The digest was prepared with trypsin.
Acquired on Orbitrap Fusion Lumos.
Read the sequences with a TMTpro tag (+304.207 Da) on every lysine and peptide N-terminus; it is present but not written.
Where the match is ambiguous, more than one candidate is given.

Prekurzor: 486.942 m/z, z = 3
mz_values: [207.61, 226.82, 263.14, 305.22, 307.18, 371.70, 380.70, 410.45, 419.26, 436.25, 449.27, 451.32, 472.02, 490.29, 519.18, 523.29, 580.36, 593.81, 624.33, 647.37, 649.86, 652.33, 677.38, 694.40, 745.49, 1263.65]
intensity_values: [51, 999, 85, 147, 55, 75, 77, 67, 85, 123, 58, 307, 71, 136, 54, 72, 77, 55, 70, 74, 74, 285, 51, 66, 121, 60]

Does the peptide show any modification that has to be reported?
No, none.

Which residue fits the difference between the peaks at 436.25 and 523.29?
Gap 87.04: serine (S), residue mass 87.03.

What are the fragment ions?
{"451.32": "y1", "652.33": "b3", "305.22": "tag ion", "436.25": "b1", "580.36": "y2", "523.29": "b2", "624.33": "a3", "694.40": "y3", "677.38": "y3-NH3"}

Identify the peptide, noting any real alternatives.
MSELNEK (confidence 99%)

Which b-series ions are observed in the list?
b1, b2 and b3.

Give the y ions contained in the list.
y1, y2 and y3.

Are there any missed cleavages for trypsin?
No missed cleavages.

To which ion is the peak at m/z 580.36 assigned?
m/z 580.36 corresponds to y2, i.e. the last 2 residues (EK), charge 1+.